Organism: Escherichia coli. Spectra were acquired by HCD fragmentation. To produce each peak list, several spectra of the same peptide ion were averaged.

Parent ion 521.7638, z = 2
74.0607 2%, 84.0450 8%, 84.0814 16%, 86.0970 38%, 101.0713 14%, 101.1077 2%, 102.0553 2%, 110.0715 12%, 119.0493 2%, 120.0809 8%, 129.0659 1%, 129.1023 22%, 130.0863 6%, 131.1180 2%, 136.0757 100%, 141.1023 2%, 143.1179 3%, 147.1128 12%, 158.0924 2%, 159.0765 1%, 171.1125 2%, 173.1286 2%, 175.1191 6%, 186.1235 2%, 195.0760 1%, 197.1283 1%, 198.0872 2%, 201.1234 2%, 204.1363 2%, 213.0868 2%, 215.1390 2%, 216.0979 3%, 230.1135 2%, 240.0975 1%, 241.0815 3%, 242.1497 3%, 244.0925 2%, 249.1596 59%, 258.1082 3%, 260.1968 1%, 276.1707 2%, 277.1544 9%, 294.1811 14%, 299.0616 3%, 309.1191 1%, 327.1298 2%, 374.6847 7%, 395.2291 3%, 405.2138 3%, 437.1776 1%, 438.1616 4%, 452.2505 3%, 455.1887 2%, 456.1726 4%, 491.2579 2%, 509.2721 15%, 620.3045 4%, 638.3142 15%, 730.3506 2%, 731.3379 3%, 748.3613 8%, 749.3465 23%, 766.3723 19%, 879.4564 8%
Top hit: YLQEGGTFK (99%)
PTMs: none
Molecular formula: C48H71N11O15
Bonds covered: 8 of 8
Order taken from the database: none
Labelled peaks: Imm-T 74.0607; Imm-E-H2O 84.0450; Imm-K-NH3 84.0814; Imm-L/I 86.0970; Imm-Q 101.0713; Imm-K 101.1077; Imm-E 102.0553; Imm-F 120.0809; y1-H2O 129.1023; y1-NH3 130.0863; Imm-Y 136.0757; y1 147.1128; internal-GT 159.0765; internal-GGT-H2O 198.0872; internal-GGT 216.0979; internal-QE-CO 230.1135; internal-QE-H2O 240.0975; internal-LQ 242.1497; internal-EGG 244.0925; a2 249.1596; internal-QE 258.1082; y2-H2O 276.1707; b2 277.1544; y2 294.1811; y7-H2O^2 374.6847; y3 395.2291; b3 405.2138; y4 452.2505; y5-H2O 491.2579; y5 509.2721; y6-H2O 620.3045; y6 638.3142; b7-H2O 731.3379; y7-H2O 748.3613; b7 749.3465; y7 766.3723; y8 879.4564